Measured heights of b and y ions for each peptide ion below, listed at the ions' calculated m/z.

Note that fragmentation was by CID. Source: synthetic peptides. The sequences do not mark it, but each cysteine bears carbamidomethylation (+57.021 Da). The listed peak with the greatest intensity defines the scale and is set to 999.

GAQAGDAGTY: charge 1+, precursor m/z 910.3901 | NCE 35
283.129 20 y2
328.162 30 b4
385.183 20 b5
411.187 30 y4
500.210 151 b6
526.214 30 y5
571.247 353 b7
583.236 151 y6
628.269 242 b8
654.273 212 y7
729.316 999 b9
782.332 192 y8

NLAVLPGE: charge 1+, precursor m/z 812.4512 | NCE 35
228.134 20 b2
299.171 160 b3
302.135 130 y3
398.240 380 b4
415.219 280 y4
511.324 999 b5
514.287 20 y5
585.324 20 y6
608.377 50 b6
665.398 80 b7

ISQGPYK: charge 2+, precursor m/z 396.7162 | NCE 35
147.113 50 y1
201.123 460 b2
296.658 190 y5^2
310.176 30 y2
329.182 40 b3
340.174 50 y6^2
386.203 40 b4
407.229 60 y3
464.250 659 y4
592.309 999 y5
646.320 50 b6
679.341 759 y6

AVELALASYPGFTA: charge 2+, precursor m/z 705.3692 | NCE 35
300.155 10 b3
413.239 10 b4
484.277 140 b5
492.245 829 y5
597.361 999 b6
655.309 569 y6
668.398 739 b7
742.341 529 y7
755.430 480 b8
813.378 999 y8
918.493 310 b9
926.462 190 y9
997.499 10 y10
1072.567 10 b11
1110.583 10 y11
1219.636 250 b12

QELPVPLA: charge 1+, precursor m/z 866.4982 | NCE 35
258.108 20 b2
300.192 410 y3
371.193 180 b3
468.245 30 b4
496.313 789 y5
567.314 999 b5
609.397 160 y6
664.366 40 b6
777.451 569 b7

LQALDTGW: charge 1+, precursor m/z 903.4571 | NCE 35
262.119 10 y2
313.187 280 b3
363.166 80 y3
426.271 260 b4
478.193 140 y4
541.298 490 b5
591.277 280 y5
642.346 719 b6
662.314 729 y6
699.367 999 b7
790.373 50 y7

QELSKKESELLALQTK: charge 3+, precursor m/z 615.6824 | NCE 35
248.160 91 y2
258.108 45 b2
337.216 23 y6^2
371.193 34 b3
376.219 79 y3
393.758 23 y7^2
422.232 23 b7^2
458.225 68 b4
465.748 11 b8^2
489.303 363 y4
530.269 125 b9^2
560.340 999 y5
566.316 23 y10^2
586.320 45 b5
630.364 159 y11^2
643.354 45 b11^2
673.424 818 y6
678.872 79 b12^2
694.411 79 y12^2
735.414 45 b13^2
737.927 227 y13^2
786.508 363 y7
794.469 636 y14^2
799.443 57 b14^2
843.457 11 b7
849.967 91 b15^2
858.991 68 y15^2
915.551 159 y8
1002.583 114 y9
1131.626 57 y10

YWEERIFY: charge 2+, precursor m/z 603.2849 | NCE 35
182.081 80 y1
329.150 250 y2
350.150 430 b2
382.672 10 b5^2
439.214 50 b6^2
442.234 20 y3
479.193 70 b3
512.748 410 b7^2
521.753 70 y7^2
598.335 40 y4
727.377 200 y5
764.336 90 b5
856.420 999 y6
877.420 450 b6
1024.489 400 b7
1042.499 50 y7

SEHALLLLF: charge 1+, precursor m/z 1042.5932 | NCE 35
425.178 30 b4
538.262 60 b5
651.346 200 b6
764.430 559 b7
826.519 30 y7
877.514 999 b8